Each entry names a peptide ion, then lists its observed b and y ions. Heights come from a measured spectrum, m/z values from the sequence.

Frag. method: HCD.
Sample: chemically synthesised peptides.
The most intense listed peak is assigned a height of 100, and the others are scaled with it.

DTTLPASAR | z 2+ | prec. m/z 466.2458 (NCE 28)
175.119	1	y1
217.082	4	b2
246.156	1	y2
251.143	12	y5++
307.685	1	y6++
318.130	7	b3
333.188	1	y3
358.208	1	y7++
404.225	2	y4
431.214	1	b4
501.278	100	y5
614.362	10	y6
715.410	14	y7

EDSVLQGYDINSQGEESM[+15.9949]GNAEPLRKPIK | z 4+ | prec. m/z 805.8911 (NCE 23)
147.113	1	y1
245.077	8	b2
332.109	9	b3
357.250	3	y3
426.295	2	y7++
431.177	13	b4
526.335	3	y9++
544.261	12	b5
611.867	10	y11++
633.991	2	y17+++
663.002	5	y18+++
672.320	16	b6
685.385	4	y12++
701.016	9	y19+++
728.901	21	y13++
729.341	3	b7
738.711	3	y20+++
777.053	4	y21+++
793.422	21	y14++
831.408	2	y22+++
850.415	16	y23+++
851.583	5	y7
857.943	14	y15++
886.454	100	y16++
892.405	5	b8
893.101	9	y24+++
930.796	16	y25+++
950.483	21	y17++
993.999	33	y18++
1007.432	13	b9
1051.021	37	y19++
1107.563	6	y20++
1120.516	7	b10
1165.076	10	y21++
1234.559	2	b11
1246.608	2	y22++
1275.119	7	y23++
1321.591	2	b12
1456.794	1	y13

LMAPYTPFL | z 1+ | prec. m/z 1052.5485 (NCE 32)
245.132	73	b2
279.170	29	y2
316.169	21	b3
376.223	100	y3
477.271	38	y4
576.285	11	b5

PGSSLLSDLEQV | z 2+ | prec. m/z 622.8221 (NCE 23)
118.086	24	y1
246.145	64	y2
375.187	10	y3
442.230	33	b5
555.314	88	b6
603.298	11	y5
642.346	34	b7
690.330	29	y6
757.373	47	b8
803.415	13	y7
870.457	45	b9
999.499	100	b10
1127.558	34	b11

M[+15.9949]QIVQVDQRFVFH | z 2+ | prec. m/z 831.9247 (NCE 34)
156.077	90	y1
276.101	100	b2
303.145	44	y2
389.185	82	b3
402.214	3	y3
488.254	11	b4
549.282	4	y4
557.787	3	b9++
588.301	4	y9++
616.312	2	b5
631.322	2	b10++
637.836	5	y10++
694.378	3	y11++
705.383	7	y5
758.407	2	y12++
833.442	62	y6
948.469	25	y7
1047.537	22	y8
1175.596	46	y9
1261.636	2	b10
1274.664	51	y10
1360.704	5	b11
1387.748	23	y11
1507.773	3	b12

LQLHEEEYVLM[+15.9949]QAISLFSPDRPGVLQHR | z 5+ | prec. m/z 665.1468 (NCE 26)
175.119	8	y1
242.150	10	b2
311.171	2	b5++
312.178	2	y2
392.220	8	y10+++
421.230	5	y11+++
470.253	10	y12+++
481.786	6	y8++
492.293	3	b4
521.746	14	b8++
536.958	4	y14+++
553.320	2	y4
571.280	21	b9++
574.653	6	y15+++
587.826	63	y10++
598.332	5	y16+++
627.822	15	b10++
631.342	73	y11++
641.018	4	y17+++
690.030	20	y18+++
701.340	17	b11++
704.876	99	y12++
727.725	12	y19+++
750.378	6	b6
761.418	31	y13++
765.369	17	b12++
800.887	23	b13++
804.934	100	y14++
857.429	5	b14++
861.476	38	y15++
879.421	12	b7
896.995	15	y16++
961.024	9	y17++
1042.484	19	b8
1141.552	22	b9
1254.636	8	b10
1401.672	3	b11

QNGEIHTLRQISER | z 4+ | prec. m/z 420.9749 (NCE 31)
175.119	19	y1
304.162	3	y2
340.162	1	b6++
380.548	37	y9+++
391.194	15	y3
394.722	4	y6++
418.242	14	y10+++
429.173	2	b4
451.264	19	y7++
461.256	1	y11+++
480.264	22	y12+++
501.788	100	y8++
504.278	7	y4
518.278	1	y13+++
525.278	6	b9++
570.318	66	y9++
626.860	21	y10++
632.336	9	y5
691.381	3	y11++
719.892	4	y12++

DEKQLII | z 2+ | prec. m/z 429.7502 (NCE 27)
132.102	57	y1
245.077	6	b2
245.186	12	y2
251.119	1	b4++
307.661	5	b5++
364.203	1	b6++
373.172	7	b3
486.329	1	y4
501.230	25	b4
614.314	100	b5
614.424	8	y5
727.398	24	b6

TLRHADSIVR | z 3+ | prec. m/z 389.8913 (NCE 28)
175.119	32	y1
186.124	1	b3++
194.139	2	y3++
215.139	5	b2
237.655	1	y4++
254.653	48	b4++
274.187	43	y2
290.172	21	b5++
295.169	1	y5++
330.687	1	y6++
347.685	74	b6++
371.240	24	b3
387.271	27	y3
391.201	19	b7++
399.217	12	y7++
447.743	4	b8++
474.303	100	y4
477.267	71	y8++
497.277	1	b9++
508.299	44	b4
533.809	47	y9++
579.336	3	b5
589.330	62	y5
660.367	20	y6
694.363	4	b6
781.395	5	b7
797.426	3	y7
894.479	1	b8